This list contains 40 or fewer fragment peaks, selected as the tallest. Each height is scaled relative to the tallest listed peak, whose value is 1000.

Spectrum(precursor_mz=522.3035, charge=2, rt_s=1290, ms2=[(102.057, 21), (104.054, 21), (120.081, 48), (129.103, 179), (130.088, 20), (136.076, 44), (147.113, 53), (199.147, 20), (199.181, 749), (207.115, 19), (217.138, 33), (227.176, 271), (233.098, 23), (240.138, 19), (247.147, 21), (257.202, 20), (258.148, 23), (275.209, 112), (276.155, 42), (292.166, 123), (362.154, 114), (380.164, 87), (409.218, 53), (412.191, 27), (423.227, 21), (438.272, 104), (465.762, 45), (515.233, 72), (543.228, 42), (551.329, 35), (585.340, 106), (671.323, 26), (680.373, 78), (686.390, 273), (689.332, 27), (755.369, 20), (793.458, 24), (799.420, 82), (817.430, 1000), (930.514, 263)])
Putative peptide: IIMTFYKK
Reliability: confident, 99%
Could also be: none
Mods: none
Elemental formula: C51H82N10O11S
Monoisotopic mass: 1042.5885 Da
Protein: A-type ATP synthase subunit A (atpA, Q6LYE7)
Location: 524-531
Species: Methanococcus maripaludis
Fragment assignments:
immonium M 104.054
immonium F 120.081
y1-H2O 129.103
y1-NH3 130.088
immonium Y 136.076
y1 147.113
a2 199.181
b2 227.176
internal-MT 233.098
y2 275.209
internal-YK 292.166
internal-MTF-H2O 362.154
internal-MTF 380.164
y6^2 409.218
internal-TFY 412.191
y3 438.272
y7^2 465.762
internal-MTFY 543.228
y4 585.340
y5 686.390
y6-H2O 799.420
y6 817.430
y7 930.514

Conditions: Organisms in this study: Nitratidesulfovibrio vulgaris str. Hildenborough and Methanococcus maripaludis S2. Sample details: treatment: monoculture; material: whole cells; medium: CCMA medium, anaerobic, 37 °C; time: stationary phase. Proteins were digested with trypsin. Instrument used: Orbitrap Exploris 480. Fragmentation used: HCD.